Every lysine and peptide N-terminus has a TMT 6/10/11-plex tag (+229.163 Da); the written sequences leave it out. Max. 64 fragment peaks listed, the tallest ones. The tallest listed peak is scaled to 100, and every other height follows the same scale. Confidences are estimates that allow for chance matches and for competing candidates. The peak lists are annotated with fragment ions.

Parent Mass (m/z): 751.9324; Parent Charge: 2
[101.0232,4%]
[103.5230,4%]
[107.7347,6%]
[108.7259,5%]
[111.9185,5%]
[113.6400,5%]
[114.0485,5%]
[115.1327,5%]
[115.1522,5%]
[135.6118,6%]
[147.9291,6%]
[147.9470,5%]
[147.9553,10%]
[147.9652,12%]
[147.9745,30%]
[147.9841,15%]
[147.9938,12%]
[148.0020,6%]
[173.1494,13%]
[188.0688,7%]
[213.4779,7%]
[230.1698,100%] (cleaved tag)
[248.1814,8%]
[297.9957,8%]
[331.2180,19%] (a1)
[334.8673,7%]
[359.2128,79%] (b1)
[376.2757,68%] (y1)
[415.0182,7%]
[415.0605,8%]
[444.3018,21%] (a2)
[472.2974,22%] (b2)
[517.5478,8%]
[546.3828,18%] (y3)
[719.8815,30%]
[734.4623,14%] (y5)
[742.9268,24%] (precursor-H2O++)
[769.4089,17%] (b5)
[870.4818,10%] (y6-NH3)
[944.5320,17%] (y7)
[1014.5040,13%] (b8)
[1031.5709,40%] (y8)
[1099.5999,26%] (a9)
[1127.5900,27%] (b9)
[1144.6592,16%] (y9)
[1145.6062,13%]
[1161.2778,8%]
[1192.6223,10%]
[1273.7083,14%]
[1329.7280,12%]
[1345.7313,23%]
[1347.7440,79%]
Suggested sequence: EISGH[Oxidation]TSGIK - 75%
Neutral mass: 1501.850 Da

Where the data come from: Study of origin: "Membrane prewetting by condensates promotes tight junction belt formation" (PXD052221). Material from Canis lupus familiaris was analysed. The sample: strain: MDCK-II. Peptides were produced with trypsin as the protease. Spectra from Orbitrap Fusion Lumos.